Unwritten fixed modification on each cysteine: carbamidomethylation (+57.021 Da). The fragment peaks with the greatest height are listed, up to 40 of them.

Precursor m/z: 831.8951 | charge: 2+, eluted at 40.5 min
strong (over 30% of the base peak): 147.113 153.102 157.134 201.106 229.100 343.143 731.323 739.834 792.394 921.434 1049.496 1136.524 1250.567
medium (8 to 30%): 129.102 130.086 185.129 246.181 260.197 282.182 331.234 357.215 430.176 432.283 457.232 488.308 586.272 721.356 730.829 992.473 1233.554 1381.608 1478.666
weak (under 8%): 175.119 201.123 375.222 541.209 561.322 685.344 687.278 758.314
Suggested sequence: ALPMNSGAEACETAIK (confidence 0.99)
PTMs: only the fixed ones
Error: +0.2 ppm
Intensity explained: 85%
Source protein: ornithine aminotransferase (rocD, Q1CVT9)
Residues: 108-123
Residues the ladder does not order: A1-L2
Peak identities:
  147.113 y1 +K
  260.197 y2 +I
  331.234 y3 +A
  432.283 y4 +T
  561.322 y5 +E
  721.356 y6 +C
  792.394 y7 +A
  921.434 y8 +E
  992.473 y9 +A
  1049.496 y10 +G
  1136.524 y11 +S
  1250.567 y12 +N
  1381.608 y13 +M
  1478.666 y14 +P
  739.834 y14^2
  185.129 b2 +AL
  282.182 b3 +P
  129.102 y1-18
  130.086 y1-17
  1233.554 y12-17
  730.829 y14-18^2
  731.323 y14-17^2
  157.134 a2
  201.106 int. PM-28
  229.100 int. PM
  343.143 int. PMN
  430.176 int. PMNS

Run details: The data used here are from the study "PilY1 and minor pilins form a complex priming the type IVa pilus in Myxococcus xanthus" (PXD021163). Origin (species): Myxococcus xanthus DK 1622. Conditions of this sample: strain: DK1622 derivative. The protease used was trypsin. The spectra were recorded on Q Exactive.